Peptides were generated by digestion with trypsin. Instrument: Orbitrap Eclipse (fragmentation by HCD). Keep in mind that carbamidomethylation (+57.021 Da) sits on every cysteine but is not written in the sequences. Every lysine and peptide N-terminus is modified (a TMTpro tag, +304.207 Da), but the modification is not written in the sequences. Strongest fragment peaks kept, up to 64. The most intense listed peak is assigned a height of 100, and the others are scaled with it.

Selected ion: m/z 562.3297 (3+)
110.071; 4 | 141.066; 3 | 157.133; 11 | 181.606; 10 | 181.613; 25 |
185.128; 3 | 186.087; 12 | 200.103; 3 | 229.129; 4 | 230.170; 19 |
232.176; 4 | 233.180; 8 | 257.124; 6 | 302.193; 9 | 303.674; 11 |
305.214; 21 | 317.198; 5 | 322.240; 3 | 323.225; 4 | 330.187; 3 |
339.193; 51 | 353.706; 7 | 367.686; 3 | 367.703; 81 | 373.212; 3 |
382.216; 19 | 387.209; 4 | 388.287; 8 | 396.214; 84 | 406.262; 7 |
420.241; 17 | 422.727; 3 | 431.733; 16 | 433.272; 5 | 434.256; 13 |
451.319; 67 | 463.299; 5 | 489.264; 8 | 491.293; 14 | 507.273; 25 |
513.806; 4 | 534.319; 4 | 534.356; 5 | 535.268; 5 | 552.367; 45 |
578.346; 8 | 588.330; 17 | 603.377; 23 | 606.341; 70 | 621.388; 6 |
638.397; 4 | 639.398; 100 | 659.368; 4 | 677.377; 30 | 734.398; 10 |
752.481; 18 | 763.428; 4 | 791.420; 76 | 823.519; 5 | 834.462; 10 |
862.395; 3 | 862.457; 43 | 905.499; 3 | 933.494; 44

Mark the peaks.
157.133 [internal AI-CO] | 185.128 [internal AI] | 186.087 [internal AGG] | 200.103 [internal GAA] | 257.124 [internal AGGA] | 305.214 [tag ion] | 420.241 [b1] | 451.319 [y1] | 489.264 [b2-H2O] | 507.273 [b2] | 534.356 [y2-H2O] | 552.367 [y2] | 578.346 [a3] | 588.330 [b3-H2O] | 606.341 [b3] | 621.388 [y3-H2O] | 639.398 [y3] | 659.368 [b4-H2O] | 677.377 [b4] | 734.398 [b5] | 752.481 [y4] | 763.428 [a6] | 791.420 [b6] | 823.519 [y5] | 834.462 [a7] | 862.457 [b7] | 905.499 [a8] | 933.494 [b8]

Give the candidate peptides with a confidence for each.
DSVAGGAAISTK - secure

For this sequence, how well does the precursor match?
The error is +1.2 ppm relative to the theoretical m/z of 562.3290.

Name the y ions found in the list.
y1, y2, y3, y4 and y5.

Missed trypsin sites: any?
No site was missed.